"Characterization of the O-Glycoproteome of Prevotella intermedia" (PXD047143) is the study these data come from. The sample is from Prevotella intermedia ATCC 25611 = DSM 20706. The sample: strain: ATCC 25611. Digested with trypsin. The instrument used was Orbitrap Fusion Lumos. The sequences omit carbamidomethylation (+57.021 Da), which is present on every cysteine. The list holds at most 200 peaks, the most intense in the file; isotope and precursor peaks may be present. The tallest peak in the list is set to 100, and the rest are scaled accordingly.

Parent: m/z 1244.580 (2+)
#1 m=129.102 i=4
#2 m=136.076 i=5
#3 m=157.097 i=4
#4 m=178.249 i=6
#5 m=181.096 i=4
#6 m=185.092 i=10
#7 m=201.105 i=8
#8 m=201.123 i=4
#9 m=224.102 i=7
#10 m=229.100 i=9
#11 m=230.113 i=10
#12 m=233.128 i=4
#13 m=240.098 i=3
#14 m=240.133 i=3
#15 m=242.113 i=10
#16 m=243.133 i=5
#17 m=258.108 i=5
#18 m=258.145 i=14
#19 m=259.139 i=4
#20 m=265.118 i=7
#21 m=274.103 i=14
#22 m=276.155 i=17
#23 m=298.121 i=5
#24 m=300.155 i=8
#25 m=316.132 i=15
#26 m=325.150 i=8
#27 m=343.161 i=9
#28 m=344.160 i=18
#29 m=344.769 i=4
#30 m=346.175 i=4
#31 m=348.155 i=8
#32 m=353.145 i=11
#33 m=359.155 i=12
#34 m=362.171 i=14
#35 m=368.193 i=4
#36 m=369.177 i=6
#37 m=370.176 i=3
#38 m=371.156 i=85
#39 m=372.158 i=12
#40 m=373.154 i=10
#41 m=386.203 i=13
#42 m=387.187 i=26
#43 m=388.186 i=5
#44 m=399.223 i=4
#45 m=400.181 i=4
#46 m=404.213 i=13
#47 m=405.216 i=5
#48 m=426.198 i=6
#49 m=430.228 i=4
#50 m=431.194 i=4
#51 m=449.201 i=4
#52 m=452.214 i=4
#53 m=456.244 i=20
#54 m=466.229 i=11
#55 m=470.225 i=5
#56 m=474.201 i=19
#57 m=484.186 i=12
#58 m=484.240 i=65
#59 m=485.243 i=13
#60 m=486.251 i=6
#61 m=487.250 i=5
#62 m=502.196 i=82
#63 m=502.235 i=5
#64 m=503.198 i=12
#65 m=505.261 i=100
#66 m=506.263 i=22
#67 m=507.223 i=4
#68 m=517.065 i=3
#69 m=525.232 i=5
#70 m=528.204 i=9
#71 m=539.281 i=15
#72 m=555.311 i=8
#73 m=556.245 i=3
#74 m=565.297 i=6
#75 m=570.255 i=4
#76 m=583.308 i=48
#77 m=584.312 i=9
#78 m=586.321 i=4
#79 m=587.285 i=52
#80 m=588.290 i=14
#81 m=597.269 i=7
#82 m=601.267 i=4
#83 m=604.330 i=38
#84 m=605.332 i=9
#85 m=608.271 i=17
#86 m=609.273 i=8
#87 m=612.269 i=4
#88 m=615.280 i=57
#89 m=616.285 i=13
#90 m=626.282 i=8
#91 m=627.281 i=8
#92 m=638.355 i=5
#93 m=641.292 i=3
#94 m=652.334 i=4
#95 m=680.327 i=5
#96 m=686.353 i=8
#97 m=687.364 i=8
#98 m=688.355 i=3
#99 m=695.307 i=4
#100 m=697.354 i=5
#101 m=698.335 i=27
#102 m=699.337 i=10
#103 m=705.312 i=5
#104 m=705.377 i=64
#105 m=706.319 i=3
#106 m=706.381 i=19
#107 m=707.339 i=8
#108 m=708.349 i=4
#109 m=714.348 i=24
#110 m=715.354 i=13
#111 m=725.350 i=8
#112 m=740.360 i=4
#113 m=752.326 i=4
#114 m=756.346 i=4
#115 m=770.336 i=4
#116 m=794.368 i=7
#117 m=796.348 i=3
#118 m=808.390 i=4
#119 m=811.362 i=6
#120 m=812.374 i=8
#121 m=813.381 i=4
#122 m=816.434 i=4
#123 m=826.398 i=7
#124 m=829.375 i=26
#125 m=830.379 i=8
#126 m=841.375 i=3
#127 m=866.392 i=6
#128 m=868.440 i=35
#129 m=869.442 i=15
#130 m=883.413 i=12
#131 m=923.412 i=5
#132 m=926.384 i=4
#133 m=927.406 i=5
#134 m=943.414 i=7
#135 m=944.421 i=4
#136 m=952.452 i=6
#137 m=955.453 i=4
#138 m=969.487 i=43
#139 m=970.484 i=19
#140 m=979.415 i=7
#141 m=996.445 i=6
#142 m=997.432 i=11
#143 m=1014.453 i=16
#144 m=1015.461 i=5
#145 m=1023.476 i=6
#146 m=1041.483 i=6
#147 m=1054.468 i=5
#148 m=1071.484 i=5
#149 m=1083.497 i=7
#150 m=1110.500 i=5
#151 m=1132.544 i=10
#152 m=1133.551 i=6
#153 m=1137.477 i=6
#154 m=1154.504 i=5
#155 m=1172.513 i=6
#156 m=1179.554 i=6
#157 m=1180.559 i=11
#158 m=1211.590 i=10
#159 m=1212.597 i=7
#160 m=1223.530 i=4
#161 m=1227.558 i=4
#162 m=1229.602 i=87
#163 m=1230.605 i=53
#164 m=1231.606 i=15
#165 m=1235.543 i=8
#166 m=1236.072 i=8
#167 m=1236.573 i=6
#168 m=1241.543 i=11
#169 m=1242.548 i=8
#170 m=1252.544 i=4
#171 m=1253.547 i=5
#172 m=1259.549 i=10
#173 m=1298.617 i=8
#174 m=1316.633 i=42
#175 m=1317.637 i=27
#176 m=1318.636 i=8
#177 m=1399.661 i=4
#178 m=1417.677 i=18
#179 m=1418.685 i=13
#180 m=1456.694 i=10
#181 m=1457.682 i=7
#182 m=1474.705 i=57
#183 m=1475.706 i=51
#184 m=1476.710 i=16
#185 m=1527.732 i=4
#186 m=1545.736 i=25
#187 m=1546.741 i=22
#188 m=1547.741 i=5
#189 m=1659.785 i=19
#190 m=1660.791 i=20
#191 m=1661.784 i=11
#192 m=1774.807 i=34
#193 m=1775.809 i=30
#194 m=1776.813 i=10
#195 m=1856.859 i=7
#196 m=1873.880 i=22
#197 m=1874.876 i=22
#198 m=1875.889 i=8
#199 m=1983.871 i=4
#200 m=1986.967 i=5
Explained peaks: 129.102: y(1)-18 | 136.076: imm Y | 157.097: internal PS-28 | 185.092: internal PS | 201.105: a(2) | 201.123: internal TV | 224.102: internal PSG-18 | 229.100: b(2) | 230.113: internal TQ | 240.098: internal QE-18 | 242.113: internal PSG | 243.133: internal EI | 258.108: internal QE | 258.145: y(2)-18 | 265.118: internal YT | 274.103: internal SGE | 276.155: y(2) | 298.121: b(3)-18 | 300.155: internal GEI | 316.132: b(3) | 343.161: internal GTSP | 344.160: internal PYT-18 | 348.155: internal SPY | 359.155: internal TQE | 362.171: internal PYT | 371.156: internal PSGE | 372.158: internal PSGE 13C | 373.154: b(4) | 386.203: y(3)-18 | 387.187: y(3)-17 | 399.223: internal GEIV | 400.181: internal VDNA | 404.213: y(3) | 405.216: y(3) 13C | 430.228: internal TVTQ | 449.201: internal TSPY | 474.201: a(5) | 484.186: b(5)-18 | 484.240: internal PSGEI | 485.243: internal PSGEI 13C | 486.251: internal PSGEI 13C2 | 487.250: y(4)-18 | 502.196: b(5) | 503.198: b(5) 13C | 505.261: y(4) | 506.263: y(4) 13C | 525.232: internal PYTY | 583.308: internal PSGEIV | 584.312: internal PSGEIV 13C | 586.321: y(5)-18 | 587.285: a(6) | 588.290: a(6) 13C | 597.269: b(6)-18 | 604.330: y(5) | 605.332: y(5) 13C | 615.280: b(6) | 616.285: b(6) 13C | 626.282: internal PYTYT | 686.353: a(7) | 688.355: y(6)-17 | 705.377: y(6) | 706.381: y(6) 13C | 714.348: b(7) | 715.354: b(7) 13C | 725.350: internal PYTYTV | 811.362: b(8)-18 | 829.375: b(8) | 830.379: b(8) 13C | 868.440: y(7) | 869.442: y(7) 13C | 926.384: b(9)-17 | 943.414: b(9) | 944.421: b(9) 13C | 952.452: y(8)-17 | 969.487: y(8) | 970.484: y(8) 13C | 996.445: b(10)-18 | 997.432: b(10)-17 | 1014.453: b(10) | 1015.461: b(10) 13C | 1071.484: b(11) | 1132.544: y(9) | 1133.551: y(9) 13C | 1154.504: b(12)-18 | 1172.513: b(12) | 1211.590: y(10)-18 | 1212.597: y(10)-18 13C | 1229.602: y(10) | 1230.605: y(10) 13C | 1231.606: y(10) 13C2 | 1236.072: parent-17(2+) | 1236.573: parent-17(2+) 13C | 1241.543: b(13)-18 | 1242.548: b(13)-18 13C | 1259.549: b(13) | 1298.617: y(11)-18 | 1316.633: y(11) | 1317.637: y(11) 13C | 1318.636: y(11) 13C2 | 1399.661: y(12)-18 | 1417.677: y(12) | 1418.685: y(12) 13C | 1456.694: y(13)-18 | 1474.705: y(13) | 1475.706: y(13) 13C | 1476.710: y(13) 13C2 | 1527.732: y(14)-18 | 1545.736: y(14) | 1546.741: y(14) 13C | 1547.741: y(14) 13C2 | 1659.785: y(15) | 1660.791: y(15) 13C | 1661.784: y(15) 13C2 | 1774.807: y(16) | 1775.809: y(16) 13C | 1776.813: y(16) 13C2 | 1856.859: y(17)-17 | 1873.880: y(17) | 1874.876: y(17) 13C | 1875.889: y(17) 13C2 | 1986.967: y(18)
Sequences that fit:
1) MPSGEIVDNAGTSPYTYTVTQEK, probability 99%
PTMs: none | Formula: C107H166N26O40S | Calculated monoisotopic mass: 2487.1475 Da | Explained intensity: 81% | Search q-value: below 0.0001